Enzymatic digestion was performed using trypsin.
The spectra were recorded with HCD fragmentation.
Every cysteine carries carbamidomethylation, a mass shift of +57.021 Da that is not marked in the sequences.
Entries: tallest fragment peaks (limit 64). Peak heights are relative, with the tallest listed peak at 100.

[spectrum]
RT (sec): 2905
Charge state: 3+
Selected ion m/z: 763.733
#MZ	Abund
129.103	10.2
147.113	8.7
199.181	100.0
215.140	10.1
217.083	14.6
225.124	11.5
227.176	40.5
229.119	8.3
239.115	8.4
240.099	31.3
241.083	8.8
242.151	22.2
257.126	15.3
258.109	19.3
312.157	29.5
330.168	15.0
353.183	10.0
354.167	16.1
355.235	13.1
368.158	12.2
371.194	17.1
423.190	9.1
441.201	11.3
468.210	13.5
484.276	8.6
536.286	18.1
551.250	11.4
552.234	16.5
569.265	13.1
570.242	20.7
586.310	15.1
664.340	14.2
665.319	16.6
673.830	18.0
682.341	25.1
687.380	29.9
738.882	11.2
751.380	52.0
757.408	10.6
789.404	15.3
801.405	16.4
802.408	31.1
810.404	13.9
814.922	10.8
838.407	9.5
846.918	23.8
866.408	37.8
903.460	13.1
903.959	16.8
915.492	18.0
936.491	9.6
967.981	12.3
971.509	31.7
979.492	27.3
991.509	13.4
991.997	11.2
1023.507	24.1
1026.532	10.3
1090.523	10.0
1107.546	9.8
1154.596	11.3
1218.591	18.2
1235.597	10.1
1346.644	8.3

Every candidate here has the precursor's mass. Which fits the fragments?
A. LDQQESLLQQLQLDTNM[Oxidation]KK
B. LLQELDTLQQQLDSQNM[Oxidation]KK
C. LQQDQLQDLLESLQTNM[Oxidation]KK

LLQELDTLQQQLDSQNM[Oxidation]KK, candidate B.

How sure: high
Peaks accounted for:
y1-18	129.10
y1	147.11
a2	199.18
internal-TL	215.14
internal-DT	217.08
b2	227.18
internal-LD	229.12
internal-QE-18	240.10
internal-LQ	242.15
internal-QQ	257.13
internal-QE	258.11
internal-LDT-18	312.16
internal-LDT	330.17
internal-LQE-18	353.18
b3	355.24
internal-LQE	371.19
b4	484.28
y4	536.29
y5	664.34
y11-17^2	673.83
y11^2	682.34
y6-64	687.38
y12^2	738.88
y6	751.38
y13-64^2	757.41
y13^2	789.40
y7-64	802.41
y14-64^2	814.92
y14-17^2	838.41
y14^2	846.92
y7	866.41
y15^2	903.46
y15^2 M+1	903.96
y8-64	915.49
y16^2	967.98
y8	979.49
y17-17^2	1023.51
y9-17	1090.52
y9	1107.55
y10-17	1218.59
y10	1235.60
y11-17	1346.64